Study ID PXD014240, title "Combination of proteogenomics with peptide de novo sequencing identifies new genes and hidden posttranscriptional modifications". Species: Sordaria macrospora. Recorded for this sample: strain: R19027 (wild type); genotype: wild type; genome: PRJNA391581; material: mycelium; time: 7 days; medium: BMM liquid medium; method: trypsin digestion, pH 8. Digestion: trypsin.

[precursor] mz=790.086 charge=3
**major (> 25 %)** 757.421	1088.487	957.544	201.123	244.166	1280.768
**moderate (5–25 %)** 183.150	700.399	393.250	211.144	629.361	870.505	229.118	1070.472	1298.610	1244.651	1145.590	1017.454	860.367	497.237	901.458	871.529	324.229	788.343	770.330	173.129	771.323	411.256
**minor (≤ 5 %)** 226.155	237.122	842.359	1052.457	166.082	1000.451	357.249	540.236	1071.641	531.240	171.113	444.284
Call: DIGGGSATETQAPLLSLGAANSLPK (confidence 99%)
Mods: none | Monoisotopic mass: 2367.2282 Da | Backbone bonds with an ion: 12 of 24 | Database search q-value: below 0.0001 | Protein match: N-acetyltransferase domain-containing protein (SMACR_01264, A0A8S8ZWB0) | Precursor neutral mass: 2367.236 Da
Annotated peaks: 171.113 is int. IG, 183.150 is int. PL-CO, 201.123 is a2+, 211.144 is int. PL, 226.155 is y2-H2O+, 229.118 is b2+, 244.166 is y2+, 324.229 is int. PLL, 357.249 is y3+, 444.284 is y4+, 540.236 is b7-H2O+, 629.361 is y6+, 700.399 is y7+, 757.421 is y8+, 770.330 is b9-H2O+, 788.343 is b9+, 870.505 is y9+, 957.544 is y10+, 1017.454 is b11+, 1070.472 is b12-H2O+, 1088.487 is b12+, 1280.768 is y13+